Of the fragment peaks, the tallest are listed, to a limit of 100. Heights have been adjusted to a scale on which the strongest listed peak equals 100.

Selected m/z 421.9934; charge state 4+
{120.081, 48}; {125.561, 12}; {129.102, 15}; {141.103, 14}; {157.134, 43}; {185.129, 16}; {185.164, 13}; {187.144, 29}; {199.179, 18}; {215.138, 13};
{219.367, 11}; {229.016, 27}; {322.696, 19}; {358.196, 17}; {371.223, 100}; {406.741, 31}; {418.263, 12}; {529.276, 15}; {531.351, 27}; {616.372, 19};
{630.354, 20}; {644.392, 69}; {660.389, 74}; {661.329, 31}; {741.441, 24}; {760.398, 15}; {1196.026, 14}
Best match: KPFSSNVIAPPKFPR (probable, 90%)
Modified residues: none
Calculated monoisotopic mass: 1683.9461 Da
Matched intensity: 55%
Cleavages seen: 5 of 14
Protein: Cytoplasmic polyadenylation element-binding protein 3 (CPEB3, Q8NE35)
Taxon: Homo sapiens
Fragment ions: 120.08 is Imm-F, 157.13 is IA-CO internal, 185.13 is IA internal, 322.70 is y5^2+, 371.22 is y6^2+, 406.74 is y7^2+, 529.28 is b5-H2O, 644.39 is y5, 661.33 is b6, 741.44 is y6, 760.40 is b7

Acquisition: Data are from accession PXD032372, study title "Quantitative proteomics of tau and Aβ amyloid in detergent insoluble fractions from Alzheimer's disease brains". Material from Homo sapiens was analysed. The sample: material: frontal cortex; clinical group: Alzheimer's disease. The proteins had been digested by trypsin. Fragmentation was carried out by HCD, with Orbitrap Eclipse as the instrument.